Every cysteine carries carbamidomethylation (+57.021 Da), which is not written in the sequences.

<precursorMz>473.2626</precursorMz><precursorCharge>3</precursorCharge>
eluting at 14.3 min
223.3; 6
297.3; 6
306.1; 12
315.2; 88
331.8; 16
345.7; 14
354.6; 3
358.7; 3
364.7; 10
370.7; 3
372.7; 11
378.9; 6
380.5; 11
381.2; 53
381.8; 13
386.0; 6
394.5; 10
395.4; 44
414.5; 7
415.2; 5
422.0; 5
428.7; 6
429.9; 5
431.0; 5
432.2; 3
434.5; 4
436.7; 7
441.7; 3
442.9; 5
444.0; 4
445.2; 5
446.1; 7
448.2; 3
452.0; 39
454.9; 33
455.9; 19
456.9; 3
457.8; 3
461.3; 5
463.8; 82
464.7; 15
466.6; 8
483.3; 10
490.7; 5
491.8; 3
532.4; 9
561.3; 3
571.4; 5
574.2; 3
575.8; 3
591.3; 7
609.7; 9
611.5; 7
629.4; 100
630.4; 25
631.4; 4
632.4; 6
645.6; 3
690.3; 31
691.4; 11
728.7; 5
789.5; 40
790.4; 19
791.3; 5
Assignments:
461.3 y(4)
532.4 y(5) +A
629.4 y(6) +P
315.2 y(6)^2
364.7 y(7)^2 +V
463.8 y(9)^2 +VV
571.4 y(11)^2 +SK
591.3 b(5)
690.3 b(6) +V
345.7 b(6)^2
789.5 b(7) +V
395.4 b(7)^2
306.1 y(6)-18^2
630.4 y(6) isotope
691.4 b(6) isotope
790.4 b(7) isotope
Best match: M[Oxidation]ESKVVVPAEGKK, confident, 99%
Calculated monoisotopic mass: 1416.7647 Da; Error: +0.9 ppm; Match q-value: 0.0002

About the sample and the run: The digestion used trypsin. MS2 spectra: CID, acquired on LTQ Orbitrap Elite. Expect fragment mass errors of up to 0.5 m/z.